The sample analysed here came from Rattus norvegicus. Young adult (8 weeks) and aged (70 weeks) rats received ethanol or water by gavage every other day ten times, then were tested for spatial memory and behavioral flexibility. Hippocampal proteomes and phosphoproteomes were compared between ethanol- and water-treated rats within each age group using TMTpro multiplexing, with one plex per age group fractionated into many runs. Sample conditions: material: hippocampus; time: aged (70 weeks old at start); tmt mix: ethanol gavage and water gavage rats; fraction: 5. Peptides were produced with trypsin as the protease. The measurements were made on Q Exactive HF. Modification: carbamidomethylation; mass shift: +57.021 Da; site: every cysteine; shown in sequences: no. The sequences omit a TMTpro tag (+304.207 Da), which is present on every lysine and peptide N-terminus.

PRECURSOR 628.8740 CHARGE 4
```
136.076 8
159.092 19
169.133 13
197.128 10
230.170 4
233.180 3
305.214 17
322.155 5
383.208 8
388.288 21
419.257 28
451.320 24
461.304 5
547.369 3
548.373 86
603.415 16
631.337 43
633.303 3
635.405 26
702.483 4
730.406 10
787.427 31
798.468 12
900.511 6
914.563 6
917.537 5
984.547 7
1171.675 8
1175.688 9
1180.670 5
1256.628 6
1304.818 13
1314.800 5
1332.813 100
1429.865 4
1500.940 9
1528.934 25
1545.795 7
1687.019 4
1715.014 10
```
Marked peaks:
- 136.076: imm Y
- 159.092: imm W
- 169.133: internal PV-CO
- 197.128: internal PV
- 305.214: intact tag
- 383.208: internal PVW
- 419.257: b1
- 451.320: y1
- 548.373: y2
- 603.415: internal GLK
- 631.337: b3
- 633.303: internal PVWYS
- 635.405: y3
- 702.483: internal VGLK
- 730.406: b4
- 787.427: b5
- 798.468: y4
- 900.511: b6
- 914.563: internal PDVGLK
- 984.547: y5
- 1180.670: y7
- 1304.818: a7
- 1314.800: b7-H2O
- 1332.813: b7
- 1429.865: b8
- 1500.940: a9
- 1528.934: b9
- 1687.019: a10
- 1715.014: b10
Best hit: NPDVGLKPVWYSPK
Estimated confidence: 99%
PTMs: only the fixed ones | Monoisotopic mass: 2511.4671 Da | Precursor mass error: -0.1 ppm | Matched intensity: 88% | Measured neutral mass: 2511.467 Da | Residues whose order the peaks leave open: P2-D3